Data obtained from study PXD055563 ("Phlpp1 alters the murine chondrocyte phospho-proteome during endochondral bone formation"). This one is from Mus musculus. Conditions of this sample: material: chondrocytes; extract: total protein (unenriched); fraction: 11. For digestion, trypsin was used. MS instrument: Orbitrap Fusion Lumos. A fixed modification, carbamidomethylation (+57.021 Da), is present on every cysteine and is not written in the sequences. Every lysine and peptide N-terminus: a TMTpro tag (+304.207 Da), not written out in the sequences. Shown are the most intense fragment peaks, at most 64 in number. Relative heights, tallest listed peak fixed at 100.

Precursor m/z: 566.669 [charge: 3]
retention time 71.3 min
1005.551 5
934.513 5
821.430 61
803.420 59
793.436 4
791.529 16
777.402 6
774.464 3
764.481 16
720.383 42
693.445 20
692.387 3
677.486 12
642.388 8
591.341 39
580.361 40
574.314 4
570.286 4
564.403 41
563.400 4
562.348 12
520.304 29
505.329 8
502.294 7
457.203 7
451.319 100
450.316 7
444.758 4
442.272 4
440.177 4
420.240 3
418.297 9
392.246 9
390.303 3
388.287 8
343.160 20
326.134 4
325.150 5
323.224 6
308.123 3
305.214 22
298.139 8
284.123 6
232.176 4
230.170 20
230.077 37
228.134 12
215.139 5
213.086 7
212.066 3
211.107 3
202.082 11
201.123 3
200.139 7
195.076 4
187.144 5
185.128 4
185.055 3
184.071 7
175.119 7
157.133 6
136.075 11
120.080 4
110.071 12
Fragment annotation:
mz,ion
451.319,y1
580.361,y2
693.445,y3
764.481,y4
392.246,b1
520.304,b2
591.341,b3
720.383,b4
821.430,b5
934.513,b6
1005.551,b7
562.348,y2-18
502.294,b2-18
574.314,b3-17
803.420,b5-18
692.387,a4
793.436,a5
157.133,int(IA-28)
185.128,int(IA)
187.144,int(TI-28)
215.139,int(TI)
305.214,intact tag
Putative peptide: SQAETIALEK
Reliability: near certain, 99%
Modified residues: only the fixed ones | Backbone bonds with an ion: 9 of 9 | From protein: Homeobox protein cut-like 1 (Cux1, P53564) | Location: 155-164 | Species: Mus musculus | Order taken from the database: none